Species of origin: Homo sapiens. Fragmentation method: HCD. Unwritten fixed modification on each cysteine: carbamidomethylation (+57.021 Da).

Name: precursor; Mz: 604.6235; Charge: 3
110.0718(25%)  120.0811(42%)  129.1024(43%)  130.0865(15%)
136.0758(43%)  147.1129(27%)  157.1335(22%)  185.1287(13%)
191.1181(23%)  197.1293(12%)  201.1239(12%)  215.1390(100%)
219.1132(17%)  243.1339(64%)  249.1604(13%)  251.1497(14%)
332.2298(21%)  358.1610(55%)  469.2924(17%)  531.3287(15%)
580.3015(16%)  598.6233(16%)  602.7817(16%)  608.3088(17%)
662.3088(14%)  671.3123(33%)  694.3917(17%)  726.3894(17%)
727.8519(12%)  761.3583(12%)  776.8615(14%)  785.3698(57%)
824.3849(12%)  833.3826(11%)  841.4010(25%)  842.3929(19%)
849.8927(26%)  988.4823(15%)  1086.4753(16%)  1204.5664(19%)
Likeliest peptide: LEDLHSEFDEQHGKK
Match probability: 0.99
Formula: C78H118N22O28 | Calculated mass: 1810.8486 Da | Error: +0.0 ppm | Bond coverage: 11 of 14 | Taxon: Homo sapiens
What each peak is:
147.1129 y1
332.2298 y3
469.2924 y4
726.3894 y6
841.4010 y7
988.4823 y8
1204.5664 y10
602.7817 y10 2+
671.3123 y11 2+
727.8519 y12 2+
785.3698 y13 2+
849.8927 y14 2+
243.1339 b2
358.1610 b3
608.3088 b5
824.3849 b7
1086.4753 b9
833.3826 b14 2+
129.1024 y1-H2O
130.0865 y1-NH3
662.3088 y11-H2O 2+
776.8615 y13-NH3 2+
215.1390 a2
598.6233 p-H2O 3+
251.1497 LH internal
110.0718 imm H
120.0811 imm F